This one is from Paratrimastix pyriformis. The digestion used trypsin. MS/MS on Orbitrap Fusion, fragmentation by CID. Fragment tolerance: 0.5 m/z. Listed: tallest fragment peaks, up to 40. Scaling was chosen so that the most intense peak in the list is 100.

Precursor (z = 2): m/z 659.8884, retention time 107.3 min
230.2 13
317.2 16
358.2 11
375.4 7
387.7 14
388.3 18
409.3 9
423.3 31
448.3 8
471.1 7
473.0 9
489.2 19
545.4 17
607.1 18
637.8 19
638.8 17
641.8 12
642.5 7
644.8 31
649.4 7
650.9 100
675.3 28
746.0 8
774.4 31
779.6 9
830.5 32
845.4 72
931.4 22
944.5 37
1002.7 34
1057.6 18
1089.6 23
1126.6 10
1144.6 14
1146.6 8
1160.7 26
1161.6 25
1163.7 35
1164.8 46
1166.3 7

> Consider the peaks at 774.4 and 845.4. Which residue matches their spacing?
The two peaks differ by 71.0; this matches alanine (A), residue mass 71.0.

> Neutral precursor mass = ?
Neutral mass: 1317.762 Da; formula: (m/z − 1.00728) × 2.

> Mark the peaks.
y3 375.4
y5 545.4
y7 830.5
y8 931.4
y9 1002.7
b1 317.2
b2 388.3
b3 489.2
b4 675.3
b5 774.4
b6 845.4
b7 944.5
b8 1057.6
b9 1144.6
y3-NH3 358.2
b3-H2O 471.1
b9-H2O 1126.6
p-H2O 2+ 650.9

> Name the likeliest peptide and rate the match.
[TMT6plex]-SATWVAVLSR
Confidence: secure

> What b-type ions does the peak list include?
b1, b2, b3, b4, b5, b6, b7, b8 and b9.